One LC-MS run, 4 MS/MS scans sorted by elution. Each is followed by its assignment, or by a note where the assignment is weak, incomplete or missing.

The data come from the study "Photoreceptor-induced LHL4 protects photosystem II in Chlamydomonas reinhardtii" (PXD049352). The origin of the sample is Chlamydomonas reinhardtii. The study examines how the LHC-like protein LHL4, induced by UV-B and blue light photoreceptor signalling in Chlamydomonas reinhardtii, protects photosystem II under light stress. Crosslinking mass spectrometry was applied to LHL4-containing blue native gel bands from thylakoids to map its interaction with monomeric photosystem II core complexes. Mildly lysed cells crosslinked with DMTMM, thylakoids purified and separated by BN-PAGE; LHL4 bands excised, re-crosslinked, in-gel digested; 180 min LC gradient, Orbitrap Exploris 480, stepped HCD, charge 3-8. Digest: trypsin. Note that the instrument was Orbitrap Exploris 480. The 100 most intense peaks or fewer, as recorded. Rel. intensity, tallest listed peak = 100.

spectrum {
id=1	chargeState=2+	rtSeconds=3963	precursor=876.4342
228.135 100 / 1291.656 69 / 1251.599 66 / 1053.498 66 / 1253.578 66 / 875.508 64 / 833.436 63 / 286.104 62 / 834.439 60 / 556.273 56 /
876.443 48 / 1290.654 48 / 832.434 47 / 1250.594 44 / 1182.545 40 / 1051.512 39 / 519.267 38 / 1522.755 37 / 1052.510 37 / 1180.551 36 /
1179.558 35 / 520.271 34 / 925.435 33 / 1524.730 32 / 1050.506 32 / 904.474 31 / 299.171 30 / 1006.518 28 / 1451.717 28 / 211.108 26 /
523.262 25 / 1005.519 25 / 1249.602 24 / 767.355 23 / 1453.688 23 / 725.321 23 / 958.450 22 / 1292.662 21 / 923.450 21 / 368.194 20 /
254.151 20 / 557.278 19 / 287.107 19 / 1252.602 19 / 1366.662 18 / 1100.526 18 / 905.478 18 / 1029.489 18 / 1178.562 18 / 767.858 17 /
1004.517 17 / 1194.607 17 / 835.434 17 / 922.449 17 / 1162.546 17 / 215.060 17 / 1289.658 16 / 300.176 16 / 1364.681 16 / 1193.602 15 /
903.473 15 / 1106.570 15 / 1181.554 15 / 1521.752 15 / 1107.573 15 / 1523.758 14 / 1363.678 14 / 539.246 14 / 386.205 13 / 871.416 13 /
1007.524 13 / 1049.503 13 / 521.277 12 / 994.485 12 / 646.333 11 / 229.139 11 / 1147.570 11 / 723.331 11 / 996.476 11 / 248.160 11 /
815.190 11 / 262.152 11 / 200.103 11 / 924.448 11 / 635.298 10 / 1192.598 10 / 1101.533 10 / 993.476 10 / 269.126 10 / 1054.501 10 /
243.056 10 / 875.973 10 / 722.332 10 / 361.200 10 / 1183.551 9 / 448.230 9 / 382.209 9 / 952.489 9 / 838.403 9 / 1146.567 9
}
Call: VQASLAEGASLSDAW[+3.9949]SR - 45%
Matched peaks: b_2-NH3 211.108; b_2 228.135; b_2 M+1 229.139; y_2 262.152; b_3 299.171; b_4-H2O 368.194; b_4 386.205; y_4 523.262; y_6 725.321; y_7 838.403; y_8 925.435; y_9 996.476; y_10 1053.498; y_10 M+1 1054.501; y_11 1182.545; y_11 M+1 1183.551; y_12 1253.578; y_13 1366.662; y_14 1453.688; y_15 1524.730

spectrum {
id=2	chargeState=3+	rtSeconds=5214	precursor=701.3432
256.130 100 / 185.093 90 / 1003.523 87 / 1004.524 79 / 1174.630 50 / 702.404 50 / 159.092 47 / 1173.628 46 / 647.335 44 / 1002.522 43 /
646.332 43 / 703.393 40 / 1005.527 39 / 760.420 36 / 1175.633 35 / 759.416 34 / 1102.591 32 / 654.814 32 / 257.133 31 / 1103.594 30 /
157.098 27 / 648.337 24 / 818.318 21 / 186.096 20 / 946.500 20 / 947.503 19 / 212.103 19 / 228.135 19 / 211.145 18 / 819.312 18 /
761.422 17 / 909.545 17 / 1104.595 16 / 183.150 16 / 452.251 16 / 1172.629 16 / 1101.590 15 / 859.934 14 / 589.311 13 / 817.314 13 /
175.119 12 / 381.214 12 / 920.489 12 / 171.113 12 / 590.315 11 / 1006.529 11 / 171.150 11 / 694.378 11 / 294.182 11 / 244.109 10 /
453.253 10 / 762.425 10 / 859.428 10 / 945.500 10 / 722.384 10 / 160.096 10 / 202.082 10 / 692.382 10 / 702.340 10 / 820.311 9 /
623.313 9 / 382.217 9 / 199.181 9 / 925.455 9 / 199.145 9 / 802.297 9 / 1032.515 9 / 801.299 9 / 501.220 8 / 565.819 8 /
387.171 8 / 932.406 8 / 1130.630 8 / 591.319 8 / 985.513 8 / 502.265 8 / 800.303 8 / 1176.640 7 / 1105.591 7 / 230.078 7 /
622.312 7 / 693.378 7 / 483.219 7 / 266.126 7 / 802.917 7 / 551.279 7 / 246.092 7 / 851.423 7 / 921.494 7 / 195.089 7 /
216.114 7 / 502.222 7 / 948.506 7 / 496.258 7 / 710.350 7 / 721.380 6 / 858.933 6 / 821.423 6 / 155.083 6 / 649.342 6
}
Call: [+26.0157]-TGAMNSGDGIAVGWLGHASFK - 90%
Protein match: Photosystem II CP47 reaction center protein (psbB, P37255)
Matched peaks: a_2 157.098; Imm-W 159.092; Imm-W M+1 160.096; b_2 185.093; b_2 M+1 186.096; a_3 228.135; int(GDG) 230.078; b_3 256.130; b_3 M+1 257.133; int(GHA) 266.126; y_2 294.182; y_3 381.214; b_4 387.171; y_4 452.251; b_5 501.220; y_5 589.311; y_6 646.332; y_7 759.416; b_9 817.314; y_8 945.500; y_9 1002.522; y_10 1101.590; y_11 1172.629

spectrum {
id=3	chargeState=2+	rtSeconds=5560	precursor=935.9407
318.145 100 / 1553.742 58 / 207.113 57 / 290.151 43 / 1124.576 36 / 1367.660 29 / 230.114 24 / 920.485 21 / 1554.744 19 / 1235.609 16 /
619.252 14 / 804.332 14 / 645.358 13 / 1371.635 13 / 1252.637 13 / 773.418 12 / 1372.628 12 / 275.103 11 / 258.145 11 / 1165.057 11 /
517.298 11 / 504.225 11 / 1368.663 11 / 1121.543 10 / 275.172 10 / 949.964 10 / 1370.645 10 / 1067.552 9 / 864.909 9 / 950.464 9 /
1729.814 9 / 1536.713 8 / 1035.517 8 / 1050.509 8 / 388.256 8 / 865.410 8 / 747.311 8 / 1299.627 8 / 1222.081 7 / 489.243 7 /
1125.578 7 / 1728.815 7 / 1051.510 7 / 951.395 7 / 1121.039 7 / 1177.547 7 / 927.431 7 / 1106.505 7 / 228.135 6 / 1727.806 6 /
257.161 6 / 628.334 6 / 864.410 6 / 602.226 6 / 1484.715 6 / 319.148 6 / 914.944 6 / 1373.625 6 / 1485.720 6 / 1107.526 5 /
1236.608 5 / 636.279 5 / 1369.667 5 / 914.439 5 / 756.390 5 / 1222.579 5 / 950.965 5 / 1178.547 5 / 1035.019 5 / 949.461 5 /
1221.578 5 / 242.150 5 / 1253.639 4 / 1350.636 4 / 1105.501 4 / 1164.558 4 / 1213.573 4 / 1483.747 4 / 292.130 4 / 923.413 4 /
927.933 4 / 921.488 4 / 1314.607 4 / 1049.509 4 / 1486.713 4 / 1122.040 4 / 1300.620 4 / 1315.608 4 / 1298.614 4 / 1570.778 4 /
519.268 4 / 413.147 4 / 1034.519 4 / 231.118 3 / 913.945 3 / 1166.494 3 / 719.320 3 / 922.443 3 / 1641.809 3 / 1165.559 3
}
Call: [+26.0157]-YQWDQGFFQQEIQK - 75%
Matched peaks: int(IQ) 242.150; y_2-H2O 257.161; y_2-NH3 258.145; y_2 275.172; a_2 290.151; b_2 318.145; b_2 M+1 319.148; y_3 388.256; b_3 504.225; y_4 517.298; b_4-NH3 602.226; b_4 619.252; y_5-NH3 628.334; y_5 645.358; a_5 719.320; b_5 747.311; y_6-NH3 756.390; y_6 773.418; b_6 804.332; y_7 920.485; y_7 M+1 921.488; prec-NH3++ 927.431; prec-NH3++ M+1 927.933; b_7 951.395; y_8 1067.552; y_9 1124.576; y_9 M+1 1125.578; y_10-NH3 1235.609; y_10-NH3 M+1 1236.608; y_10 1252.637; y_10 M+1 1253.639; y_11-NH3 1350.636; y_11 1367.660; y_11 M+1 1368.663; y_11 M+2 1369.667; y_12-NH3 1536.713; y_12 1553.742; y_12 M+1 1554.744

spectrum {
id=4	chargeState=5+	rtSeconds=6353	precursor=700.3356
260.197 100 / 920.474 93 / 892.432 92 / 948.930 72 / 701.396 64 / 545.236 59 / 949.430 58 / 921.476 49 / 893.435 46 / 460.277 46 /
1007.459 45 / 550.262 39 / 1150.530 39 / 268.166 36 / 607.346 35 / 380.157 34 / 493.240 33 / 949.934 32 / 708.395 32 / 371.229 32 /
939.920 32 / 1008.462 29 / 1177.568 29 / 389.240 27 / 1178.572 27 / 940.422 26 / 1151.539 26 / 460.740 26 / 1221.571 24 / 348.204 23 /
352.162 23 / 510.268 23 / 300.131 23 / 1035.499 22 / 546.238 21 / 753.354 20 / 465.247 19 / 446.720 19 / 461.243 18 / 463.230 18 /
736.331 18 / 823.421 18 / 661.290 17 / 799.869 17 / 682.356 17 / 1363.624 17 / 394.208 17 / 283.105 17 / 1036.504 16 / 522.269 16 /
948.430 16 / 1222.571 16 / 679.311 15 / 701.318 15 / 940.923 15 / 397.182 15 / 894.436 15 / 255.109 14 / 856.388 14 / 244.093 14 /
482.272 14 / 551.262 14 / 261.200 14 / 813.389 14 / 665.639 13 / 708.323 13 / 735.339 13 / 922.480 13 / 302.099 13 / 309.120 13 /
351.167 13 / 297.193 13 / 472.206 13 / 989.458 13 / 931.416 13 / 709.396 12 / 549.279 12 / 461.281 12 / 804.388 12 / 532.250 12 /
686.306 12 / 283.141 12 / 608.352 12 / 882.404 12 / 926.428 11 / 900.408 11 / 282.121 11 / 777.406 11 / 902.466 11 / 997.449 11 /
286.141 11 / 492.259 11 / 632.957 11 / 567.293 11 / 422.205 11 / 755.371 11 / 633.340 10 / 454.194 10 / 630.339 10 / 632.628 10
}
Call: ANGGPLGEGLDPLHPGGAFDPLGLADDPDTFAELK with an aluminium ion in place of three protons (+23.958 Da) (unlocalised) - 90%
Matched peaks: int(GEG) 244.093; y_2 260.197; y_2 M+1 261.200; int(GPL) 268.166; b_4-H2O 282.121; b_4-NH3 283.105; int(PGGA) 283.141; b_4 300.131; int(ADD) 302.099; int(PLH) 348.204; y_3-H2O 371.229; b_5-NH3 380.157; y_3 389.240; b_5 397.182; y_4 460.277; y_8++ 460.740; int(FAEL) 461.243; y_4 M+1 461.281; a_6 482.272; b_6-H2O 492.259; b_6-NH3 493.240; b_6 510.268; int(PGGAFD) 545.236; int(PGGAFD) M+1 546.238; b_7-H2O 549.279; b_7-NH3 550.262; b_7-NH3 M+1 551.262; b_7 567.293; y_5 607.346; y_5 M+1 608.352; b_8-NH3 679.311; y_6 708.395; y_6 M+1 709.396; b_9-H2O 735.339; b_9-NH3 736.331; b_9 753.354; y_7 823.421; b_19-H2O++ 882.404; y_8-H2O 902.466; y_8 920.474; y_8 M+1 921.476; y_8 M+2 922.480; b_20-H2O++ 939.920; b_20-H2O++ M+1 940.422; b_20-H2O++ M+2 940.923; b_20++ 948.930; b_20++ M+1 949.430; b_20++ M+2 949.934; b_21++ 997.449; y_9 1035.499; y_9 M+1 1036.504; y_10 1150.530; y_10 M+1 1151.539; y_11 1221.571; y_11 M+1 1222.571